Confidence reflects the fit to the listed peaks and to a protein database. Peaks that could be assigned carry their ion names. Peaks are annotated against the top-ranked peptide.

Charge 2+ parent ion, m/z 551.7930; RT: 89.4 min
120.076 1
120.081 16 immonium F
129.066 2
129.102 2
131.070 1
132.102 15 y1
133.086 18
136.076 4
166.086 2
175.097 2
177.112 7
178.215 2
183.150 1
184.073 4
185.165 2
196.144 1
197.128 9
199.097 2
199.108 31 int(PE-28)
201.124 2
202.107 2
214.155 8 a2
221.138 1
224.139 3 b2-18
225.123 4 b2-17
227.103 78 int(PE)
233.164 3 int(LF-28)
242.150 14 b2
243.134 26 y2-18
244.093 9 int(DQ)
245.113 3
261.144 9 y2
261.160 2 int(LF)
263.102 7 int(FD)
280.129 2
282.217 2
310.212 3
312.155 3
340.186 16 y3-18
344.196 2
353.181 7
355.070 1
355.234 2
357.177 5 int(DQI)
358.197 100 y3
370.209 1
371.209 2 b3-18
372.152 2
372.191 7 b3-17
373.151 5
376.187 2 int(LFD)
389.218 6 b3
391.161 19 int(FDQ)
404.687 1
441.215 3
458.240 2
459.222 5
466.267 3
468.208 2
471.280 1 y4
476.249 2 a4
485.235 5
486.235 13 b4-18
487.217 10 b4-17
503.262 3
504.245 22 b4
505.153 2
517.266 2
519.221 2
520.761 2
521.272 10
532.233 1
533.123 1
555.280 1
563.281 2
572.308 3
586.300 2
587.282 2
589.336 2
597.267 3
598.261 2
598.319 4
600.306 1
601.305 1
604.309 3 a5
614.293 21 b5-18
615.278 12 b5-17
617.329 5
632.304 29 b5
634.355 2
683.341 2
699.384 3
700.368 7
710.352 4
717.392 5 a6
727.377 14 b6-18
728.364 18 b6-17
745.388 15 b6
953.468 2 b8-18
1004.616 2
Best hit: QLFDQIPEL 99%
Chemical formula: C51H79N11O16; Monoisotopic mass: 1101.5706 Da; Precursor error: +0.7 ppm; Share of listed intensity explained: 75%; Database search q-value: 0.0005; Taxon: Homo sapiens; Observed mass: 1101.571 Da; Order not fixed by the main ion series: Q1-L2

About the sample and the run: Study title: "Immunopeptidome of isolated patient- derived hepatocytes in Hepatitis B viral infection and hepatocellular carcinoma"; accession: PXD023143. Species: Homo sapiens. Recorded for this sample: extract: HLA-I bound peptides (immunoprecipitation). Was there a digestion step? No, the peptides were measured without protease treatment. The fragmentation method was HCD, and the measurements were made on Orbitrap Fusion Lumos.